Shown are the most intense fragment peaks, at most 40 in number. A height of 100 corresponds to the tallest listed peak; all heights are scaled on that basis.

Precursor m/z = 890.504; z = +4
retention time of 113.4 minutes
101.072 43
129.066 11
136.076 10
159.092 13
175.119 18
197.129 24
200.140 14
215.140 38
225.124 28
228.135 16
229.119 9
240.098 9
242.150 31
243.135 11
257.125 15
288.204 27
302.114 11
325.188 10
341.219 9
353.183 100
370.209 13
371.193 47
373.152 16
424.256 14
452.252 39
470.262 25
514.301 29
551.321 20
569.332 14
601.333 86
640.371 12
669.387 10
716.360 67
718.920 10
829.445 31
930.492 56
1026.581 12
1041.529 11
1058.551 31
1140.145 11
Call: ELQVVAWDILLNIIERLLQQLQTLDSPELR (confidence 0.99)
Modified residues: none
Intensity explained: 90%
Cleavages seen: 15 of 29
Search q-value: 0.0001
Protein match: Tuberin (TSC2, P49815)
Residues: 352-381
Precursor neutral mass: 3557.987 Da
Order taken from the database: E1-L2, W7-L11, N12-I13, I14-L21, P27-E28
Explained peaks: 353.183 [b3-H2O]; 601.333 [y5]; 716.360 [y6]; 930.492 [y8]; 371.193 [b3]; 101.072 [imm Q]; 452.252 [b4-H2O]; 215.140 [a2]; 242.150 [LQ internal]; 1058.551 [y9]; 829.445 [y7]; 514.301 [y4]; 225.124 [b2-H2O]; 288.204 [y2]; 470.262 [b4]; 551.321 [b5-H2O]; 175.119 [y1]; 373.152 [AWD internal]; 228.135 [QV internal]; 257.125 [QQ internal]; 569.332 [b5]; 200.140 [QV-CO internal]; 159.092 [imm W]; 370.209 [LQQ internal]; 1026.581 [y17++]; 640.371 [b6]; 1041.529 [y9-NH3]; 1140.145 [y19++]; 302.114 [WD internal]; 243.135 [b2]; 229.119 [DI internal]; 341.219 [LQV internal]

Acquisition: Organism: Homo sapiens. Sample details: strain: U2OS; material: cells; treatment: MG132 (proteasome inhibitor); dose: 10 µM; time: 4 h; medium: DMEM with 10% fetal bovine serum; extract: diGly (K-ε-GG) antibody enrichment; fraction: pool P1. Peptides were generated by digestion with trypsin. How were the spectra acquired? On Q Exactive, using HCD.